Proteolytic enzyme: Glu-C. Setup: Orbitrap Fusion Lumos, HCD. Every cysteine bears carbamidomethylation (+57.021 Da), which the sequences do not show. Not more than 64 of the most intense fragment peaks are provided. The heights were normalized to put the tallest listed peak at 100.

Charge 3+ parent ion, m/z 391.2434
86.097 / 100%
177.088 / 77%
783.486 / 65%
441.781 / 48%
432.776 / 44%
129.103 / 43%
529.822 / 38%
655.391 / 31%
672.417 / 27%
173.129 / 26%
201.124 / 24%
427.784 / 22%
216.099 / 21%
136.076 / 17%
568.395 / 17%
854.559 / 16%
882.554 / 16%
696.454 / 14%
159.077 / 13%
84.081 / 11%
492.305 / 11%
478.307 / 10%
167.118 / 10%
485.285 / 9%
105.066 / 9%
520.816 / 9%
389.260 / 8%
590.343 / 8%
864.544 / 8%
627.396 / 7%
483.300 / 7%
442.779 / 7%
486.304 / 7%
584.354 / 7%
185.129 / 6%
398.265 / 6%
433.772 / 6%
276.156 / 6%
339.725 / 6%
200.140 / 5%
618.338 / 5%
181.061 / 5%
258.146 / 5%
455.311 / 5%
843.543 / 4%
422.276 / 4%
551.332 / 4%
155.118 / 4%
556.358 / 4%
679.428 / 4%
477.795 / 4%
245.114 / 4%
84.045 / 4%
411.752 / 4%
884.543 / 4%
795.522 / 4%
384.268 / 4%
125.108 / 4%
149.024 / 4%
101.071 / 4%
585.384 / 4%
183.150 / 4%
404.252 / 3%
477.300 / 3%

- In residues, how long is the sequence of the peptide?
  Residue count: 11.

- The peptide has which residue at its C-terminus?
  The residue is glycine (G).

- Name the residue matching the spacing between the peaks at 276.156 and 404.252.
  Delta = 128.096; match: lysine (K) (residue mass 128.095).

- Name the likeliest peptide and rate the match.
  {"LSQLRVAKVTG": "99%"}

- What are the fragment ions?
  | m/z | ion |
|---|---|
| 177.088 | y2 |
| 276.156 | y3 |
| 404.252 | y4 |
| 843.543 | y8 |
| 422.276 | y8(2+) |
| 486.304 | y9(2+) |
| 529.822 | y10(2+) |
| 201.124 | b2 |
| 159.077 | y2-18 |
| 258.146 | y3-18 |
| 477.300 | y9-18(2+) |
| 477.795 | y9-17(2+) |
| 520.816 | y10-18(2+) |
| 679.428 | b6-18 |
| 173.129 | a2 |
| 455.311 | RVAK internal |
| 485.285 | SQLR internal |
| 84.045 | Imm-Q-17 |
| 84.081 | Imm-K-17 |
| 86.097 | Imm-L/I |
| 101.071 | Imm-Q |

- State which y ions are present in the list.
  y2, y3, y4, y8, y9 and y10.

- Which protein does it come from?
  Large ribosomal subunit protein uL29 (RPL35, P42766), residues 28 to 38.

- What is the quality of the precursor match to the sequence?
  A theoretical m/z of 391.2434 puts the error at -0.1 ppm.